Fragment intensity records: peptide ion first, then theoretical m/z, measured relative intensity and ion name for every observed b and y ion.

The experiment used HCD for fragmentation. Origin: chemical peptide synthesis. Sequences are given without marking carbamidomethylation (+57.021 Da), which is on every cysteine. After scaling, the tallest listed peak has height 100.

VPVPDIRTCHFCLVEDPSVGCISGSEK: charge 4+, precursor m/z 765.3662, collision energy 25
147.113 1% y1
197.128 9% b2
276.155 1% y2
296.197 6% b3
310.666 1% y6²⁺
363.187 2% y3
390.681 5% y7²⁺
419.192 3% y8²⁺
420.209 7% y4
468.726 9% y9²⁺
494.904 2% b12³⁺
507.241 23% y5
508.277 4% b5
512.242 1% y10²⁺
532.599 6% b13³⁺
560.769 34% y11²⁺
565.622 2% b14³⁺
588.303 1% b10²⁺
608.636 3% b15³⁺
618.282 4% y12²⁺
620.325 16% y6
646.978 25% b16³⁺
661.837 1% b11²⁺
679.329 7% b17³⁺
708.340 7% b18³⁺
741.363 1% b19³⁺
741.853 6% b12²⁺
760.370 3% b20³⁺
777.462 1% b7
780.356 21% y7
798.395 15% b13²⁺
813.368 1% y21³⁺
813.713 1% b21³⁺
837.377 100% y8
847.929 16% b14²⁺
851.063 1% y22³⁺
851.408 1% b22³⁺
878.509 1% b8
880.419 1% b23³⁺
912.450 22% b15²⁺
921.756 2% y24³⁺
936.445 18% y9
942.429 1% y17²⁺
954.779 1% y25³⁺
969.964 78% b16²⁺
971.451 4% b26³⁺
987.130 1% y26³⁺
1018.490 1% b17²⁺
1023.478 10% y10
1062.006 29% b18²⁺
1111.540 6% b19²⁺
1120.530 13% y11
1140.051 4% b20²⁺
1220.066 2% b21²⁺
1235.557 3% y12
1322.667 1% b11
1364.600 2% y13
1595.782 1% b13

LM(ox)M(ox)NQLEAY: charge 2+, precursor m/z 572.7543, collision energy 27
182.081 100% y1
253.118 72% y2
261.127 3% b2
408.162 3% b3
495.245 2% y4
522.205 7% b4
650.264 82% b5
763.348 36% b6
892.390 30% b7
963.427 13% b8

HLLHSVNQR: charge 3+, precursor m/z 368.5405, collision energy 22
175.119 27% y1
251.150 92% b2
294.666 47% b5²⁺
302.164 8% y5²⁺
303.178 9% y2
344.200 9% b6²⁺
364.234 25% b3
370.694 22% y6²⁺
401.222 5% b7²⁺
417.220 100% y3
427.236 14% y7²⁺
483.778 22% y8²⁺
501.293 17% b4
516.289 44% y4
588.325 7% b5
603.321 64% y5
740.380 2% y6

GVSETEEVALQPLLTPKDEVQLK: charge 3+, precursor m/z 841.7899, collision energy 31
147.113 16% y1
157.097 31% b2
244.129 21% b3
260.197 16% y2
373.172 10% b4
388.255 7% y3
474.219 11% b5
478.774 6% y8²⁺
487.324 6% y4
529.298 10% y9²⁺
585.840 4% y10²⁺
603.262 7% b6
616.366 12% y5
642.382 3% y11²⁺
690.909 97% y12²⁺
731.393 6% y6
732.305 10% b7
754.938 20% y13²⁺
811.480 36% y14²⁺
831.373 7% b8
846.998 70% y15²⁺
896.533 39% y16²⁺
902.410 5% b9
956.541 49% y8
961.054 27% y17²⁺
1025.575 20% y18²⁺
1057.589 31% y9
1076.099 17% y19²⁺
1170.673 14% y10
1184.136 4% y21²⁺
1380.810 100% y12
1508.868 7% y13

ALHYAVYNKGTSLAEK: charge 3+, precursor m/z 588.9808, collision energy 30
147.113 64% y1
185.128 11% b2
276.155 13% y2
322.187 58% b3
417.240 13% y8²⁺
474.261 17% y9²⁺
485.251 19% b4
547.309 12% y5
555.793 15% y10²⁺
556.288 58% b5
605.327 12% y11²⁺
640.846 39% y12²⁺
648.356 27% y6
655.356 53% b6
705.378 100% y7
722.378 74% y13²⁺
790.907 43% y14²⁺
818.420 20% b7
932.462 22% b8
947.516 21% y9

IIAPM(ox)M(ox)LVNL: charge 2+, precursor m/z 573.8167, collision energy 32
132.102 100% y1
227.175 82% b2
246.145 69% y2
542.301 22% b5
689.336 54% b6
802.420 31% b7
901.489 22% b8

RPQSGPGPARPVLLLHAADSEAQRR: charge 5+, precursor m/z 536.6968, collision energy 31
175.119 5% y1
191.614 1% b3²⁺
254.161 2% b2
263.640 1% b5²⁺
265.662 15% y4²⁺
312.167 1% b6²⁺
330.183 1% y5²⁺
340.677 1% b7²⁺
373.699 29% y6²⁺
380.855 64% y10³⁺
382.220 1% b3
418.550 9% y11³⁺
424.722 1% b9²⁺
431.212 3% y7²⁺
456.244 2% y12³⁺
466.731 30% y8²⁺
469.252 1% b4
502.249 100% y9²⁺
526.273 9% b5
559.313 2% y15³⁺
559.662 19% b16³⁺
570.779 65% y10²⁺
583.341 8% b17³⁺
600.833 10% b12²⁺
607.020 1% b18³⁺
627.321 16% y11²⁺
645.362 9% b19³⁺
657.375 29% b13²⁺
667.376 4% y18³⁺
674.373 1% b20³⁺
680.347 3% b7
683.863 3% y12²⁺
686.384 3% y19³⁺
713.917 40% b14²⁺
717.387 3% b21³⁺
718.735 3% y20³⁺
740.405 2% y13²⁺
746.390 1% y6
766.752 2% y22³⁺
770.460 51% b15²⁺

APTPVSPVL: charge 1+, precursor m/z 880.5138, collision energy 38
169.097 63% b2
231.170 26% y2
270.145 68% b3
328.223 100% y3
367.198 27% b4
415.255 48% y4
466.266 12% b5
553.298 7% b6
611.376 22% y6

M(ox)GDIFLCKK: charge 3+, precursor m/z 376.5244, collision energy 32
147.113 40% y1
205.064 13% b2
218.123 9% y3²⁺
274.665 24% y4²⁺
275.208 43% y2
320.091 24% b3
348.199 34% y5²⁺
404.741 6% y6²⁺
433.175 5% b4
435.238 100% y3
490.765 3% y8²⁺
548.323 62% y4
695.391 28% y5

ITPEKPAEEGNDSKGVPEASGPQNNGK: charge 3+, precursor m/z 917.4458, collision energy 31
147.113 1% y1
204.134 4% y2
215.139 19% b2
318.177 4% y3
432.220 5% y4
441.234 3% b4
549.762 18% y11²⁺
569.329 1% b5
599.297 1% y12²⁺
657.331 6% y6
691.855 1% y14²⁺
714.353 12% y7
735.371 8% y15²⁺
777.376 6% b15²⁺
801.385 12% y8
826.910 11% b16²⁺
872.422 13% y9
878.416 4% y18²⁺
942.938 4% y19²⁺
1001.465 5% y10
1007.459 1% y20²⁺
1042.978 3% y21²⁺
1091.504 50% y22²⁺
1098.517 100% y11
1155.552 7% y23²⁺
1197.586 1% y12
1254.607 12% y13
1268.599 21% y25²⁺
1281.596 4% b12